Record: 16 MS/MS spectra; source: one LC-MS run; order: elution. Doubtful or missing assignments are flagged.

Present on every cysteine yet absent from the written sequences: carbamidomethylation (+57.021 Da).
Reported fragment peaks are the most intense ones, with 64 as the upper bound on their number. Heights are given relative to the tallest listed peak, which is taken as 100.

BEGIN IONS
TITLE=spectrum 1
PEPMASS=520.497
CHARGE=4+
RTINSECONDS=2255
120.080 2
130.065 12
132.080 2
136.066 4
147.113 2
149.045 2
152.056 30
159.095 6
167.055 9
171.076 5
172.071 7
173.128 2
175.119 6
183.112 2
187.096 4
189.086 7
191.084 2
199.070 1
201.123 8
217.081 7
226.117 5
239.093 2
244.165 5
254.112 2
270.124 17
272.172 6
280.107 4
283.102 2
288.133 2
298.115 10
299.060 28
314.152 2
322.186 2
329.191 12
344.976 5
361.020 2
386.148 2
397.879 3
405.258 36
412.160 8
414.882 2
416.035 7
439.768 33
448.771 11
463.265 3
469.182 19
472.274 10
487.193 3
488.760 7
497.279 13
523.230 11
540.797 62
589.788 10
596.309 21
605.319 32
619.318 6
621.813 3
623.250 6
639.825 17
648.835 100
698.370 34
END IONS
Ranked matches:
- EWNGVVSESDS(+79.97)PVKRPGR [near certain, 99%]
Fragment annotation: 175.119 = y1 +R; 329.191 = y3 +PG; 405.258 = y7++; 488.760 = y8++ +S(+79.97); 589.788 = y10++ +SD; 487.193 = b4; 439.768 = y8-H3PO4++; 497.279 = y9-H3PO4++; 540.797 = y10-H3PO4++; 605.319 = y11-H3PO4++; 648.835 = y12-H3PO4++; 698.370 = y13-H3PO4++; 298.115 = b2-H2O; 412.160 = b3-H2O; 469.182 = b4-H2O; 288.133 = a2; 172.071 = internal NG; 189.086 = internal SE-CO; 199.070 = internal SE-H2O; 217.081 = internal SE

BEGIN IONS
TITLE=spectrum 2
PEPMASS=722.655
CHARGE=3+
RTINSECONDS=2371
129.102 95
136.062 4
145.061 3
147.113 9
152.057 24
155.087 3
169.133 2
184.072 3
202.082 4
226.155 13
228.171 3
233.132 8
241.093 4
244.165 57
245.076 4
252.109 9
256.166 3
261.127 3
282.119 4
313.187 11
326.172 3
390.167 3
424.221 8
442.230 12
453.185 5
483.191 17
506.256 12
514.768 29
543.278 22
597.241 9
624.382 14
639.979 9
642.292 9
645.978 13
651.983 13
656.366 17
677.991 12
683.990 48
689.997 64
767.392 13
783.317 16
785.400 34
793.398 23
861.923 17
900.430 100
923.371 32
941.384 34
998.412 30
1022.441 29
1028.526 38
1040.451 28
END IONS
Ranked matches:
- GGSGSHNWGTVKDELTES(+79.97)PK [near certain, 98%]
Fragment annotation: 147.113 = y1 +K; 244.165 = y2 +P; 998.412 = y8; 202.082 = b3 +GGS; 483.191 = b6 +GSH; 597.241 = b7 +N; 783.317 = b8 +W; 941.384 = b10 +GT; 1040.451 = b11 +V; 642.292 = b13++ +KD; 129.102 = y1-H2O; 226.155 = y2-H2O; 313.187 = y3-H3PO4; 442.230 = y4-H3PO4; 543.278 = y5-H3PO4; 656.366 = y6-H3PO4; 785.400 = y7-H3PO4; 900.430 = y8-H3PO4; 1028.526 = y9-H3PO4; 514.768 = y9-H3PO4++; 793.398 = y14-H3PO4++; 861.923 = y15-H3PO4++; 184.072 = b3-H2O; 241.093 = b4-H2O; 923.371 = b10-H2O; 1022.441 = b11-H2O; 689.997 = parent-H3PO4+++; 145.061 = internal GS; 228.171 = internal VK; 245.076 = internal DE; 252.109 = internal HN; 282.119 = internal GSH

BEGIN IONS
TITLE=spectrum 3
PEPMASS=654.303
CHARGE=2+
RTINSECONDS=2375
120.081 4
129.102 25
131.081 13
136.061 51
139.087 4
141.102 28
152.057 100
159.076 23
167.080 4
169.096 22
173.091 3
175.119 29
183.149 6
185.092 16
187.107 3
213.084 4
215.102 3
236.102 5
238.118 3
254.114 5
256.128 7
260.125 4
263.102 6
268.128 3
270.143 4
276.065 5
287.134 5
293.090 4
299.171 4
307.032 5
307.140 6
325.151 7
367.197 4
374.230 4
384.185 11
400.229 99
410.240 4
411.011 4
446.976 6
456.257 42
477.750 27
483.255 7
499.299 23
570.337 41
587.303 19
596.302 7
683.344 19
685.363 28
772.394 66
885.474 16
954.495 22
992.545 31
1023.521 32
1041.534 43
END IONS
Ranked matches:
- APSS(+79.97)LSDAVPQR [near certain, 99%]
Fragment annotation: 175.119 = y1 +R; 400.229 = y3 +PQ; 499.299 = y4 +V; 570.337 = y5 +A; 685.363 = y6 +D; 772.394 = y7 +S; 885.474 = y8 +L; 169.096 = b2 +AP; 256.128 = b3 +S; 954.495 = y9-H3PO4; 477.750 = y9-H3PO4++; 1041.534 = y10-H3PO4; 238.118 = b3-H2O; 325.151 = b4-H3PO4; 141.102 = a2; 167.080 = internal PS-H2O; 185.092 = internal PS

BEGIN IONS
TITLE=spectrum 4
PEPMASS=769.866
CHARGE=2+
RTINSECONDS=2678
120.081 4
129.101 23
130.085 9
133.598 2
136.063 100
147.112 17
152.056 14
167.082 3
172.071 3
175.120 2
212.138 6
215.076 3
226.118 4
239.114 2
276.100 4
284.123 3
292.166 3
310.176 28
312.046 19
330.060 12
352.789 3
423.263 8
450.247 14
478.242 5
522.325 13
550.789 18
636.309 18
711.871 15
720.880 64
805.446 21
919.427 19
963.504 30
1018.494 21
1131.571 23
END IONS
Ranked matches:
- GSIT(+79.97)HGTPADVLYK [likely, 65%]
- GS(+79.97)ITHGTPADVLYK [long shot, 35%]
Fragment annotation for the leading candidate: 147.112 = y1 +K; 310.176 = y2 +Y; 423.263 = y3 +L; 522.325 = y4 +V; 805.446 = y7 +PAD; 963.504 = y9 +GT; 550.789 = y10++ +H; 129.101 = y1-H2O; 130.085 = y1-NH3; 292.166 = y2-H2O; 478.242 = b5-H3PO4; 636.309 = b7-H3PO4; 919.427 = b10-H3PO4; 1018.494 = b11-H3PO4; 1131.571 = b12-H3PO4; 720.880 = parent-H3PO4++; 284.123 = internal PAD

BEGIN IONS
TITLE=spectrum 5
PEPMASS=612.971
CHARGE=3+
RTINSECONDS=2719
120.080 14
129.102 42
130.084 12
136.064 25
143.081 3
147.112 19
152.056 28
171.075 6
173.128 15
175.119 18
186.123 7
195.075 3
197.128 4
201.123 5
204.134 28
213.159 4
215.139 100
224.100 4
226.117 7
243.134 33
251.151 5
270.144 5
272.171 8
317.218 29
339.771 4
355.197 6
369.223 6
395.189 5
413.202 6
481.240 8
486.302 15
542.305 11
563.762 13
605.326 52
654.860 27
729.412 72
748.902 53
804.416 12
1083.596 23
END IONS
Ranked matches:
- LESTVGS(+79.97)PEKPLSDLGK [near certain, 99%]
Fragment annotation: 147.112 = y1 +K; 204.134 = y2 +G; 317.218 = y3 +L; 729.412 = y7; 1083.596 = y10 +PEK; 542.305 = y10++; 243.134 = b2 +LE; 129.102 = y1-H2O; 130.084 = y1-NH3; 186.123 = y2-H2O; 605.326 = y12-H3PO4++; 654.860 = y13-H3PO4++; 748.902 = y15-H3PO4++; 413.202 = b4-H2O; 215.139 = a2; 173.128 = internal TV-CO; 201.123 = internal TV; 355.197 = internal PEK

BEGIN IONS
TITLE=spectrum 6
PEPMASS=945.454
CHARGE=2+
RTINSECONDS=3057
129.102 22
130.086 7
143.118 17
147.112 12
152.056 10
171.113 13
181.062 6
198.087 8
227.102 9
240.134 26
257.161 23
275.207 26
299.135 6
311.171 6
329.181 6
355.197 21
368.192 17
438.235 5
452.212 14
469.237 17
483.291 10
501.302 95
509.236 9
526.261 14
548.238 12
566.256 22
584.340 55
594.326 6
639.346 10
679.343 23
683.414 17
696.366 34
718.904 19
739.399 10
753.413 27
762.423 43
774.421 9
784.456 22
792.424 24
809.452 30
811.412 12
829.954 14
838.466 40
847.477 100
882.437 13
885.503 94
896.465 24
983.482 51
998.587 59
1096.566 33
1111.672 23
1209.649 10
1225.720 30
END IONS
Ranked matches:
- GIS(+79.97)QTNLITTVT(+79.97)PEKK [likely, 80%]
- GISQT(+79.97)NLITTVT(+79.97)PEKK [long shot, 20%]
Fragment annotation for the leading candidate: 147.112 = y1 +K; 275.207 = y2 +K; 501.302 = y4 +PE; 882.437 = y7 +TVT(+79.97); 983.482 = y8 +T; 1096.566 = y9 +I; 1209.649 = y10 +L; 171.113 = b2 +GI; 129.102 = y1-H2O; 130.086 = y1-NH3; 483.291 = y4-H2O; 584.340 = y5-H3PO4; 683.414 = y6-H3PO4; 784.456 = y7-H3PO4; 885.503 = y8-H3PO4; 998.587 = y9-H3PO4; 1111.672 = y10-H3PO4; 1225.720 = y11-H3PO4; 811.412 = y14-H3PO4++; 240.134 = b3-H3PO4; 368.192 = b4-H3PO4; 469.237 = b5-H3PO4; 696.366 = b7-H3PO4; 809.452 = b8-H3PO4; 143.118 = a2; 896.465 = parent-H3PO4++; 227.102 = internal PE; 311.171 = internal TNL-H2O; 329.181 = internal TNL; 355.197 = internal PEK

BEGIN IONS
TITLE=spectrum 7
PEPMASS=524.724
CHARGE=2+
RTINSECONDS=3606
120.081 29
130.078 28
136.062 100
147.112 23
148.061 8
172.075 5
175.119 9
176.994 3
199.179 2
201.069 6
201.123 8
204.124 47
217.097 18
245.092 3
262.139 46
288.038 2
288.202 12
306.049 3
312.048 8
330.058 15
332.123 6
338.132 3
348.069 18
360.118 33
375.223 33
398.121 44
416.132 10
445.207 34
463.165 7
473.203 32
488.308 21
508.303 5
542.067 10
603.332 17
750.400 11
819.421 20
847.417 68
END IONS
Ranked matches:
- MS(+79.97)FDIIDK [near certain, 99%]
Fragment annotation: 147.112 = y1 +K; 262.139 = y2 +D; 375.223 = y3 +I; 488.308 = y4 +I; 603.332 = y5 +D; 750.400 = y6 +F; 819.421 = y7-H3PO4; 201.069 = b2-H3PO4; 463.165 = b4-H3PO4; 120.081 = imm. F

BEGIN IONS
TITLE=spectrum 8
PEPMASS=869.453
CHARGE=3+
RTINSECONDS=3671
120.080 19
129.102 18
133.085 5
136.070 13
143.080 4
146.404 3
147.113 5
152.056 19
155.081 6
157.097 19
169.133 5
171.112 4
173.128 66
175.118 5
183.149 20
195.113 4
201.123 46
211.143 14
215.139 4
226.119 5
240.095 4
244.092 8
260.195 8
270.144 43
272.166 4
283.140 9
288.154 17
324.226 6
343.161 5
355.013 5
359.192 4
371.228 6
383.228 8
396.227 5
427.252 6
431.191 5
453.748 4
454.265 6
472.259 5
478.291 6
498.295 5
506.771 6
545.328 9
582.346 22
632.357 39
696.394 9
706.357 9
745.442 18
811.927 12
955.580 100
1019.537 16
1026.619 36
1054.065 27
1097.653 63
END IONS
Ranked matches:
- SLSLASTSRDS(+79.97)PGAVAAPLISGVEIK [likely, 65%]
- SLSLAS(+79.97)TSRDSPGAVAAPLISGVEIK [long shot, 15%]
Fragment annotation for the leading candidate: 147.113 = y1 +K; 260.195 = y2 +I; 545.328 = y5 +GVE; 632.357 = y6 +S; 745.442 = y7 +I; 955.580 = y9 +PL; 478.291 = y9++; 1026.619 = y10 +A; 1097.653 = y11 +A; 201.123 = b2 +SL; 288.154 = b3 +S; 129.102 = y1-H2O; 371.228 = y3-H2O; 270.144 = b3-H2O; 383.228 = b4-H2O; 454.265 = b5-H2O; 706.357 = b15-H3PO4++; 173.128 = a2; 143.080 = internal AA; 155.081 = internal PG; 157.097 = internal GV; 171.112 = internal AV; 183.149 = internal PL-CO; 211.143 = internal PL; 226.119 = internal PGA; 324.226 = internal PLI; 359.192 = internal SLAS

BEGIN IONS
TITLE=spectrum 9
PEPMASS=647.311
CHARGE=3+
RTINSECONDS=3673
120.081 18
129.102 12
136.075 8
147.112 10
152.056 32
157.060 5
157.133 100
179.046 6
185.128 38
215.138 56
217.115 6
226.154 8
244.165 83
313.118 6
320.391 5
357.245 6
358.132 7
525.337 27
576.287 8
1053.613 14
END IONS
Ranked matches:
- ALSSGGSITS(+79.97)PPLS(+79.97)PALPK [toss-up, 40%]
- ALSSGGS(+79.97)ITSPPLS(+79.97)PALPK [long shot, 10%]
- ALSSGGSIT(+79.97)SPPLS(+79.97)PALPK [long shot, 10%]
- ALSS(+79.97)GGSITSPPLS(+79.97)PALPK [long shot, 5%]
Fragment annotation for the leading candidate: 147.112 = y1 +K; 244.165 = y2 +P; 357.245 = y3 +L; 525.337 = y5 +PA; 185.128 = b2 +AL; 129.102 = y1-H2O; 226.154 = y2-H2O; 157.133 = a2; 215.138 = internal IT

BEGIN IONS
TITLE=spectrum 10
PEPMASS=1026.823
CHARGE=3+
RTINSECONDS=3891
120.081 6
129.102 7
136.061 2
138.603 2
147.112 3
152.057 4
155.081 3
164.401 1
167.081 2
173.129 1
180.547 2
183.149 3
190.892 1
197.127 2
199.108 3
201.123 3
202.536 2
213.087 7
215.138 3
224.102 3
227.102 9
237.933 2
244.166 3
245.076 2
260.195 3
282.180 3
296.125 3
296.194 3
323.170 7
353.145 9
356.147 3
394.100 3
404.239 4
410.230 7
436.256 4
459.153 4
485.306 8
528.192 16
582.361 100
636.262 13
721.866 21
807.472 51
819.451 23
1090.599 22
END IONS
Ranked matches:
- LSLTSDPEEGDPLALGPES(+79.97)PGEPQPPQLK [very likely, 90%]
Fragment annotation: 147.112 = y1 +K; 260.195 = y2 +L; 485.306 = y4 +PQ; 582.361 = y5 +P; 807.472 = y7 +PQ; 404.239 = y7++; 201.123 = b2 +LS; 129.102 = y1-H2O; 721.866 = y14-H3PO4++; 296.194 = b3-H2O; 173.129 = a2; 155.081 = internal GP; 197.127 = internal LT-H2O; 199.108 = internal PE-CO; 213.087 = internal DP; 215.138 = internal LT; 227.102 = internal PE; 282.180 = internal PLA; 323.170 = internal PQP; 356.147 = internal PEE; 394.100 = internal PES(+79.97); 436.256 = internal PPQL; 528.192 = internal PEEGD

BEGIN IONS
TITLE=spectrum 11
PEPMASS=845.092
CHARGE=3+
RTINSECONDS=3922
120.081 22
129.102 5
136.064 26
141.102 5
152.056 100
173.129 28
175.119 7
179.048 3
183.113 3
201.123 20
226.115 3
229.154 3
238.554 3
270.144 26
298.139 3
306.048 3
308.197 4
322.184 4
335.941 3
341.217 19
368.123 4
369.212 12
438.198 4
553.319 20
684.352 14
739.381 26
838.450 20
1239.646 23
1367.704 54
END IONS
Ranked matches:
- SIS(+79.97)VEGSSLLIGASNSLVADHLQR [likely, 75%]
- SISVEGSS(+79.97)LLIGASNSLVADHLQR [long shot, 5%]
- SISVEGS(+79.97)SLLIGASNSLVADHLQR [long shot, 5%]
Fragment annotation for the leading candidate: 175.119 = y1 +R; 553.319 = y4 +HLQ; 739.381 = y6 +AD; 838.450 = y7 +V; 1239.646 = y11; 1367.704 = y13 +GA; 684.352 = y13++; 201.123 = b2 +SI; 368.123 = b3 +S(+79.97); 183.113 = b2-H2O; 270.144 = b3-H3PO4; 369.212 = b4-H3PO4; 173.129 = a2

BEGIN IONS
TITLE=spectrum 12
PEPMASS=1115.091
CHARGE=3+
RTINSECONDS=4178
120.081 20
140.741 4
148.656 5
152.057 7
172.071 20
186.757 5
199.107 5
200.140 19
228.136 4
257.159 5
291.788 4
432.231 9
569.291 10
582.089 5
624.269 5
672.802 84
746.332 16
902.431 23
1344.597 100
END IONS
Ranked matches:
- GNIETS(+79.97)S(+79.97)EDEDDTADLFPEESGFEHAWR [long shot, 25%]
- GNIET(+79.97)SS(+79.97)EDEDDTADLFPEESGFEHAWR [long shot, 15%]
- GNIET(+79.97)S(+79.97)SEDEDDTADLFPEESGFEHAWR [long shot, 15%]
- GNIETS(+79.97)SEDEDDT(+79.97)ADLFPEESGFEHAWR [long shot, 15%]
Fragment annotation for the leading candidate: 432.231 = y3 +AWR; 569.291 = y4 +H; 902.431 = y7 +GFE; 624.269 = y10++ +EES; 1344.597 = y11 +P; 672.802 = y11++; 746.332 = y12++ +F; 172.071 = b2 +GN; 257.159 = a3; 200.140 = internal NI-CO; 228.136 = internal NI; 120.081 = imm. F

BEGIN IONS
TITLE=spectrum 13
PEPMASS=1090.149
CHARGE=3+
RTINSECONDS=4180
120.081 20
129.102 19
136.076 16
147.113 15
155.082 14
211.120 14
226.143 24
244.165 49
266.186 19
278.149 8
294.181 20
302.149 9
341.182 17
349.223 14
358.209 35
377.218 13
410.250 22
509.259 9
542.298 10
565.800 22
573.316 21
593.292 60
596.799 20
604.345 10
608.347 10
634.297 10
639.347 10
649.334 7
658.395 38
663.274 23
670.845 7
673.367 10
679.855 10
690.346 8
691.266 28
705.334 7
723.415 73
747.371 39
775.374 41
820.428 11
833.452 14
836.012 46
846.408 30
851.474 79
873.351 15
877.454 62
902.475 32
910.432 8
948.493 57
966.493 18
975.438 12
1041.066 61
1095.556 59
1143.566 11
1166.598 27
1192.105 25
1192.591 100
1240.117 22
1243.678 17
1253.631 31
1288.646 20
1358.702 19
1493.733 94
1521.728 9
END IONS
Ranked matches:
- ARLS(+79.97)YSDKNLIDSMDQSAFAGFS(+79.97)FVNPK [very likely, 95%]
- ARLSYS(+79.97)DKNLIDSMDQSAFAGFS(+79.97)FVNPK [long shot, 5%]
Fragment annotation for the leading candidate: 147.113 = y1 +K; 244.165 = y2 +P; 358.209 = y3 +N; 604.345 = y5 +FV; 975.438 = y8 +GFS(+79.97); 873.351 = b7; 129.102 = y1-H2O; 341.182 = y3-NH3; 673.367 = y6-H3PO4; 820.428 = y7-H3PO4; 877.454 = y8-H3PO4; 948.493 = y9-H3PO4; 1095.556 = y10-H3PO4; 1166.598 = y11-H3PO4; 1253.631 = y12-H3PO4; 211.120 = b2-NH3; 410.250 = b4-H3PO4; 573.316 = b5-H3PO4; 775.374 = b7-H3PO4; 509.259 = b9-H3PO4++; 565.800 = b10-H3PO4++; 1243.678 = b11-H3PO4; 1358.702 = b12-H3PO4; 679.855 = b12-H3PO4++; 846.408 = b15-H3PO4++; 910.432 = b16-H3PO4++; 120.081 = imm. F; 136.076 = imm. Y

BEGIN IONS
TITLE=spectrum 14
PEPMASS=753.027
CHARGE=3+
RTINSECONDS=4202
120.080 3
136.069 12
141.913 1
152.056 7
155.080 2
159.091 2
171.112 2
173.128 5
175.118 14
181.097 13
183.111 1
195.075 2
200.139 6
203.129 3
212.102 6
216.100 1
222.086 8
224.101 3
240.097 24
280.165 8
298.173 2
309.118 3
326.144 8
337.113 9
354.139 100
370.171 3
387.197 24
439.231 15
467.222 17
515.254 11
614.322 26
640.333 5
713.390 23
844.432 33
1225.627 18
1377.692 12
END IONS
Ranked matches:
- (-17.03)-QQNLPTVTS(+79.97)PGNLMVVQPDR [very likely, 85%]
- (-17.03)-QQNLPTVT(+79.97)SPGNLMVVQPDR [long shot, 10%]
- (-17.03)-QQNLPT(+79.97)VTSPGNLMVVQPDR [long shot, 5%]
Fragment annotation for the leading candidate: 175.118 = y1 +R; 387.197 = y3 +PD; 515.254 = y4 +Q; 614.322 = y5 +V; 713.390 = y6 +V; 844.432 = y7 +M; 1225.627 = y11; 240.097 = b2 +(-17.03)-QQ; 354.139 = b3 +N; 467.222 = b4 +L; 370.171 = y3-NH3; 222.086 = b2-H2O; 337.113 = b3-NH3; 212.102 = a2; 326.144 = a3; 439.231 = a4; 155.080 = internal PG; 280.165 = internal PTV-H2O; 298.173 = internal PTV

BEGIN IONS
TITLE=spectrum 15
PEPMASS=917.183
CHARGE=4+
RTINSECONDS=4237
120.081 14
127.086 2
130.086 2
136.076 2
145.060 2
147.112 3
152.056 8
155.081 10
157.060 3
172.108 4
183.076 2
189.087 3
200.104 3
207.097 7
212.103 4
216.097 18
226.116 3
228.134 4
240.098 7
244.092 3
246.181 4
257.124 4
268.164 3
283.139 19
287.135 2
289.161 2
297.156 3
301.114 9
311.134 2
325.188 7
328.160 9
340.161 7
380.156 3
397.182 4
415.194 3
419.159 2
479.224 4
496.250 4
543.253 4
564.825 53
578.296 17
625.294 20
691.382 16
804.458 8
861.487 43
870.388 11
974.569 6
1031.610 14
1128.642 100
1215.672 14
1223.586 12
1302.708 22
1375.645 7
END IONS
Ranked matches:
- SGSS(+79.97)PNLNMGVGGPGQVMASQAQQSSPGLGLINSMVK [likely, 70%]
- SGS(+79.97)SPNLNMGVGGPGQVMASQAQQSSPGLGLINSMVK [long shot, 15%]
Fragment annotation for the leading candidate: 147.112 = y1 +K; 246.181 = y2 +V; 578.296 = y5 +NSM; 691.382 = y6 +I; 804.458 = y7 +L; 861.487 = y8 +G; 974.569 = y9 +L; 1128.642 = y11 +PG; 564.825 = y11++; 1215.672 = y12 +S; 1302.708 = y13 +S; 145.060 = b2 +SG; 130.086 = y1-NH3; 301.114 = b4-H3PO4; 625.294 = b7-H3PO4; 127.086 = internal GP-CO; 155.081 = internal GP; 172.108 = internal QA-CO; 200.104 = internal QA; 212.103 = internal PN; 216.097 = internal SQ; 228.134 = internal NL; 257.124 = internal QQ; 268.164 = internal PGL; 283.139 = internal PGQ; 287.135 = internal ASQ; 325.188 = internal PNL; 328.160 = internal QAQ; 340.161 = internal GPGQ; 415.194 = internal SQAQ

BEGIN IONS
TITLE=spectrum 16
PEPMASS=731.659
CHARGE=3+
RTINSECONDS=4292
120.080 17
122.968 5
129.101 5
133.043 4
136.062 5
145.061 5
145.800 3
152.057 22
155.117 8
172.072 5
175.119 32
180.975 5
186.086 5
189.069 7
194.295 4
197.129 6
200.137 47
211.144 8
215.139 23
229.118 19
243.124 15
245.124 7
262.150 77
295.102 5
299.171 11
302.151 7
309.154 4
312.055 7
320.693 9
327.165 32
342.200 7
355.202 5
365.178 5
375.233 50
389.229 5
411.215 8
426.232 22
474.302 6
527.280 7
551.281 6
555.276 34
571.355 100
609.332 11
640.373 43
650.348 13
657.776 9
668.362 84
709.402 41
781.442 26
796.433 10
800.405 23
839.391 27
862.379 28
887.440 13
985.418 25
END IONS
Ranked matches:
- SGS(+79.97)IVELIAGGGSSCS(+79.97)PVLSR [likely, 70%]
- S(+79.97)GSIVELIAGGGSSCS(+79.97)PVLSR [long shot, 30%]
Fragment annotation for the leading candidate: 175.119 = y1 +R; 262.150 = y2 +S; 375.233 = y3 +L; 474.302 = y4 +V; 571.355 = y5 +P; 985.418 = y8 +SCS(+79.97); 657.776 = y13++; 145.061 = b2 +SG; 312.055 = b3 +S(+79.97); 245.124 = y2-NH3; 640.373 = y6-H3PO4; 320.693 = y6-H3PO4++; 800.405 = y7-H3PO4; 887.440 = y8-H3PO4; 327.165 = b4-H3PO4; 426.232 = b5-H3PO4; 555.276 = b6-H3PO4; 668.362 = b7-H3PO4; 781.442 = b8-H3PO4; 172.072 = internal GGG; 186.086 = internal AGG; 197.129 = internal PV; 229.118 = internal VE; 299.171 = internal IAGG; 342.200 = internal IVE; 133.043 = imm. C(cam)

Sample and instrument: Taxonomy: Homo sapiens. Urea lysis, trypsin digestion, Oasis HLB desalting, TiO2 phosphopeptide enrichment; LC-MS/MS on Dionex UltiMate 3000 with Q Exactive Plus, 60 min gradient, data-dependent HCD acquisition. Recorded for this sample: material: cancer cell line. The digesting enzyme was trypsin. The instrument was Q Exactive Plus.